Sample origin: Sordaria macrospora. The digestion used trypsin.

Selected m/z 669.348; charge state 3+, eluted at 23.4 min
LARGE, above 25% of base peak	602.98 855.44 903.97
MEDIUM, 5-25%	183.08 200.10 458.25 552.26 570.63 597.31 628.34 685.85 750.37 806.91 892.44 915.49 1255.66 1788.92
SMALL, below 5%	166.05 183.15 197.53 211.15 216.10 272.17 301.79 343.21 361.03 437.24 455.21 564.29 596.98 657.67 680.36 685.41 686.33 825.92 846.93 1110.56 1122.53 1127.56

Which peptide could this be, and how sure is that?
AQPPLEDKPDTESGLRPR [99%]

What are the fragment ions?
{"b2-NH3+": 183.08, "PL-CO internal": 183.15, "b2+": 200.10, "PL internal": 211.15, "y2+": 272.17, "y6++": 343.21, "PPLE internal": 437.24, "PLED internal": 455.21, "y8++": 458.25, "PPLED internal": 552.26, "y10++": 564.29, "y15+++": 570.63, "y16+++": 602.98, "y11++": 628.34, "y6+": 685.41, "y12++": 685.85, "y13++": 750.37, "y14++": 806.91, "y15-NH3++": 846.93, "y15++": 855.44, "y16++": 903.97, "y8+": 915.49, "y10-NH3+": 1110.56, "y10+": 1127.56, "y11+": 1255.66, "y16-H2O+": 1788.92}